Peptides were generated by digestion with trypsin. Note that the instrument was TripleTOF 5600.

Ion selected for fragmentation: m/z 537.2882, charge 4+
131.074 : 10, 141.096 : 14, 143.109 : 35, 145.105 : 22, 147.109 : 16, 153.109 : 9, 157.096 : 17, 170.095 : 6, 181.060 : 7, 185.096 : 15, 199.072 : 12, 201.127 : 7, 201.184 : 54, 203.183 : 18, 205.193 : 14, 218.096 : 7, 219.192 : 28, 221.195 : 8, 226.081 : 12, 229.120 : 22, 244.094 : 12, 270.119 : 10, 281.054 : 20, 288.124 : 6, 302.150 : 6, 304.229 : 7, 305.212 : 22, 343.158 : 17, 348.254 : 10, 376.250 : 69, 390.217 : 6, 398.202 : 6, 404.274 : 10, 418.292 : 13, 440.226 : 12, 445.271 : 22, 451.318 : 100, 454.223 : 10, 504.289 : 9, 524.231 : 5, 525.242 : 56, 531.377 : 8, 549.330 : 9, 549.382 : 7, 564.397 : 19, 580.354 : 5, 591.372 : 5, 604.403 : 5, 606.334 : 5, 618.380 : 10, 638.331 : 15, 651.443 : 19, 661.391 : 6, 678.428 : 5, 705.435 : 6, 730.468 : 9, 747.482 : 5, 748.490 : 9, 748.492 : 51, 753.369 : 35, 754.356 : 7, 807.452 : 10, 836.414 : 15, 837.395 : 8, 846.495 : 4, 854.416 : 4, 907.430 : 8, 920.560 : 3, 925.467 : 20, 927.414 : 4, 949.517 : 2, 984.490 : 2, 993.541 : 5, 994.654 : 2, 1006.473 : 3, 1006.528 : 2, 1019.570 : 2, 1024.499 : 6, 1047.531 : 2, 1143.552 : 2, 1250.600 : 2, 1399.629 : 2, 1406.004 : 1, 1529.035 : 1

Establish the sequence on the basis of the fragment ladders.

The precursor sits at m/z 537.2882 with charge 4+, so the neutral mass is 2145.124 Da.

y series, C-terminal end first, starting from the mass of water plus a proton (19.018):
y1 451.318: +432.300 = K(+304.21)
y2 564.397: +113.079 = L/I
y3 651.443: +87.046 = S
y4 748.490: +97.047 = P
Step from the final y ion to the whole peptide (MH+): 1397.64 = residues not identified by this step

b ladder as read from the N-terminus, with a proton (1.007) as the base:
b1 376.250: +375.243 = A with the terminal +304.21
b2 525.242: +148.992 = C(+45.99)
b3 638.331: +113.089 = L/I
b4 753.369: +115.038 = D
b5 854.416: +101.047 = T

b 854.416 plus y 748.490 differs from the neutral mass plus two protons by 544.23 = residues not identified by this step

What the steps support is [iTRAQ8plex]-AC[Methylthio]LDT[gap 544.23]PSLK[iTRAQ8plex]; they leave the rest open. Leu and Ile weigh the same, so both are written L.

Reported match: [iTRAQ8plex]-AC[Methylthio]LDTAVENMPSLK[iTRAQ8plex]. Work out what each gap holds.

The gap of 544.23 is AVENM, calculated 544.232.
Peptide mass: 2145.109 Da (calculated).

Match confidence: fairly high
Explained peaks: 451.318 -> y1 | 564.397 -> y2 | 651.443 -> y3 | 748.490 -> y4 | 376.250 -> b1 | 525.242 -> b2 | 638.331 -> b3 | 753.369 -> b4 | 854.416 -> b5 | 1024.499 -> b7 | 730.468 -> y4-H2O | 907.430 -> b6-H2O | 348.254 -> a1 | 305.212 -> whole tag